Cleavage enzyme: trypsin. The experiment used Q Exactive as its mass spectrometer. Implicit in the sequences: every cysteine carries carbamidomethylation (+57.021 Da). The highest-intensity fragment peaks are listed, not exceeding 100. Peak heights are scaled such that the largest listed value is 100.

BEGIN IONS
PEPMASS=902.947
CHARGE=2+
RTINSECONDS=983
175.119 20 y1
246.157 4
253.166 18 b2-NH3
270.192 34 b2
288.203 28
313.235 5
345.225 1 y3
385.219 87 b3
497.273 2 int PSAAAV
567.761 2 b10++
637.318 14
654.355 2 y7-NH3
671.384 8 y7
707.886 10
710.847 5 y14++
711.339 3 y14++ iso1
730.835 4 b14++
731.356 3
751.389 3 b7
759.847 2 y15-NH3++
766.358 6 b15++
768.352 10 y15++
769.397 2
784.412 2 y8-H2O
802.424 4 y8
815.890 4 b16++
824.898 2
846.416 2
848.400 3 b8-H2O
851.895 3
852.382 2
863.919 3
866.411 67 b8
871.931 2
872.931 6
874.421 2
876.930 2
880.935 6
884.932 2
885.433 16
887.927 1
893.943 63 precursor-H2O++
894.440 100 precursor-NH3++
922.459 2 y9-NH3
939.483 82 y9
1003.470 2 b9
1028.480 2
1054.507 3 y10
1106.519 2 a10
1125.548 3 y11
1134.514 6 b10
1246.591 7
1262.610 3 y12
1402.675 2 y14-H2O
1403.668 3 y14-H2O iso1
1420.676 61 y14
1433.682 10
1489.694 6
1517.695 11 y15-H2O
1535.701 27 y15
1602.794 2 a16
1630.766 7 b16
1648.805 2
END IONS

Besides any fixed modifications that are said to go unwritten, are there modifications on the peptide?
Yes. Mods: deamidation on N3.

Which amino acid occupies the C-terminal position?
R = arginine.

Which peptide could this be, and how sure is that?
#1 LRN[+0.9840]GTHADHMPSAAAVR | very strong, 99%

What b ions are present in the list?
b2, b3, b7, b8, b9, b10, b14, b15 and b16.

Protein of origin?
Killer protein of pyocin s3 (GPY51_13220, A0A6L9JLV3), residues 439 to 455.